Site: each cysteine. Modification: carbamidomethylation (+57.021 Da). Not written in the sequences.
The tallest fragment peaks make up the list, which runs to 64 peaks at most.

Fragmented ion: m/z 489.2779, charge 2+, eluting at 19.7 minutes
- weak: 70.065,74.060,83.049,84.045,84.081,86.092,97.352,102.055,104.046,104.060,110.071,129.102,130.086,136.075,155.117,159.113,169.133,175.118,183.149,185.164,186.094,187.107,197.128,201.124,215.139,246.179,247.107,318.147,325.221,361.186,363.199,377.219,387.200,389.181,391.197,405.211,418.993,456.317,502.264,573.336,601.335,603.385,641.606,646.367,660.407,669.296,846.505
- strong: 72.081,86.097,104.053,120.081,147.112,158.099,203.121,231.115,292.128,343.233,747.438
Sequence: MVSGFIPVK
ID confidence: 0.99
Other candidates: none
Mods: none; Precursor error: -0.3 ppm; Share of listed intensity explained: 84%; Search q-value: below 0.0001
Explained peaks: a2 = 203.121 | y3 = 343.233 | y7 = 747.438 | Imm-M = 104.053 | int(SGF) = 292.128 | y1 = 147.112 | Imm-L/I = 86.097 | b2 = 231.115 | Imm-V = 72.081 | Imm-F = 120.081 | y8 = 846.505 | Imm-P = 70.065 | y1-H2O = 129.102 | int(PV-CO) = 169.133 | int(PV) = 197.128 | y4 = 456.317 | y6 = 660.407 | int(SGFI) = 405.211 | Imm-K-NH3 = 84.081 | y1-NH3 = 130.086 | y2 = 246.179 | int(VSGF) = 391.197 | int(VS) = 187.107 | int(VS-CO) = 159.113 | b3 = 318.147 | y3-H2O = 325.221 | y5 = 603.385

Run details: Origin (species): Canis lupus lupus. Conditions of this sample: material: periodontal ligament stem cells. Proteins were proteolysed with trypsin. Run on Q Exactive.